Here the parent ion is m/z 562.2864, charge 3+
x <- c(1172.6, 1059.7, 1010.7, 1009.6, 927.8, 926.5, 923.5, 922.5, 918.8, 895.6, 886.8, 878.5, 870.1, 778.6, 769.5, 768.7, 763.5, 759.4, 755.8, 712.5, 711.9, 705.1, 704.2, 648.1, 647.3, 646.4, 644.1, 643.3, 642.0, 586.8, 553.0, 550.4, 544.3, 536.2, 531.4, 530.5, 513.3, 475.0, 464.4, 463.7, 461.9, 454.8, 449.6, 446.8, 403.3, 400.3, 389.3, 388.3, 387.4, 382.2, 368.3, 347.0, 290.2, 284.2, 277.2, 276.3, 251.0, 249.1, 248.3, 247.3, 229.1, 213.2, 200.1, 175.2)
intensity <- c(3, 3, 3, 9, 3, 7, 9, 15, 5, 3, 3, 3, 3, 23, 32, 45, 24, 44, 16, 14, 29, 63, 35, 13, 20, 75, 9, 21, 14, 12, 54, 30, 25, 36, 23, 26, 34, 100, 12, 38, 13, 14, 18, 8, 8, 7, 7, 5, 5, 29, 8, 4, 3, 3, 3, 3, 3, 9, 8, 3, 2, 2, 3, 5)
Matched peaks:
175.2,y1 +R
290.2,y2 +D
403.3,y3 +L
531.4,y4 +Q
646.4,y5 +D
759.4,y6 +I
922.5,y7 +Y
461.9,y7²⁺
1059.7,y8 +H
530.5,y8²⁺
1172.6,y9 +I
586.8,y9²⁺
643.3,y10²⁺ +I
711.9,y11²⁺ +H
475.0,y11³⁺
400.3,b3 +FDH
513.3,b4 +I
763.5,b6 +IH
926.5,b7 +Y
463.7,b7²⁺
642.0,b10²⁺ +IDQ
755.8,b12²⁺ +LD
454.8,b7-H2O²⁺
382.2,b3-H2O or b6²⁺
647.3,y5 iso1
923.5,y7 iso1
Proposed sequence: FDHIIHYIDQLDR, probability 99%
Theoretical neutral mass: 1683.8369 Da
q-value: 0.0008
Neutral mass: 1683.837 Da
Residues the ladder does not order: F1-D2

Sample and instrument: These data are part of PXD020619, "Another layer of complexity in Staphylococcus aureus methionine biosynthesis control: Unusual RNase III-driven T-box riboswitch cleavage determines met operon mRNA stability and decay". The sample comes from Staphylococcus aureus subsp. aureus str. Newman. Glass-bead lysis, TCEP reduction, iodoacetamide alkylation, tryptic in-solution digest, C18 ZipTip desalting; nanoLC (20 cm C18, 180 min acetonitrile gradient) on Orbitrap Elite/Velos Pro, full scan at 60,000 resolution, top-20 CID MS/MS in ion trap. Experimental condition: strain: Newman; material: cells; medium: chemically defined medium without methionine; treatment: methionine addition after methionine deprivation; dose: 10 mM methionine. Digest: trypsin. The fragment scans are low resolution (about ±0.5 m/z).